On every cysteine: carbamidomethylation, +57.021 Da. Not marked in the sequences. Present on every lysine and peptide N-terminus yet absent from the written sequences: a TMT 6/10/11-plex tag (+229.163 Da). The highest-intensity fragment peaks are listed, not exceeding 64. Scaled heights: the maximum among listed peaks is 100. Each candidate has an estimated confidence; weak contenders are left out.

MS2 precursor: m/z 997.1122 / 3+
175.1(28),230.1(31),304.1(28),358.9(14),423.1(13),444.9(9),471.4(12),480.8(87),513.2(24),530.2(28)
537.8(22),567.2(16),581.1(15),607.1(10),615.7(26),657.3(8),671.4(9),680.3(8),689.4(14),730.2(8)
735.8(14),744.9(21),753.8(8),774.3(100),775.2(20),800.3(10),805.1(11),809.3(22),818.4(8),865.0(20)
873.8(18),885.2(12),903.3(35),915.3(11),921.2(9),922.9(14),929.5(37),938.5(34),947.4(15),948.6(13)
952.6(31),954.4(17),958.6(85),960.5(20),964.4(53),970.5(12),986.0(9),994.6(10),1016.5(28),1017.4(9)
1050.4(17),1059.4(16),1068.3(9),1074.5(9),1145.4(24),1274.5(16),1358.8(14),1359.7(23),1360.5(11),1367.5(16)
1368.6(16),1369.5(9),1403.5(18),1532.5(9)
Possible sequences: {"EKEDNSS[Phospho]EEEEEIEPFPEER": "leaning", "EKEDNS[Phospho]SEEEEEIEPFPEER": "doubtful"}
Ion assignments (best match): {"y1": 175.1, "y2": 304.1, "b2++": 358.9, "b4++": 480.8, "y4-NH3": 513.2, "y4": 530.2, "b5++": 537.8, "b6++": 581.1, "b7-H3PO4++": 615.7, "b8-H3PO4++": 680.3, "b9-H3PO4++": 744.9, "y6": 774.3, "y6 13C": 775.2, "b10-H3PO4++": 809.3, "b11-H3PO4++": 873.8, "y7": 903.3, "y14++": 915.3, "b11++": 922.9, "b12-H3PO4++": 938.5, "y15++": 958.6, "b4": 960.5, "precursor-H3PO4+++": 964.4, "y8": 1016.5, "y8 13C": 1017.4, "b14-H3PO4++": 1059.4, "b5": 1074.5, "y9": 1145.4, "y10": 1274.5, "y11": 1403.5, "y12": 1532.5}

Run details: Derived from Homo sapiens. Experimental condition: material: liver biopsy; clinical group: chronic hepatitis C virus infection; treatment: before and after direct-acting antiviral therapy mixed in TMT plex. Measured on Orbitrap Fusion. Fragment m/z values are accurate only to about 0.5.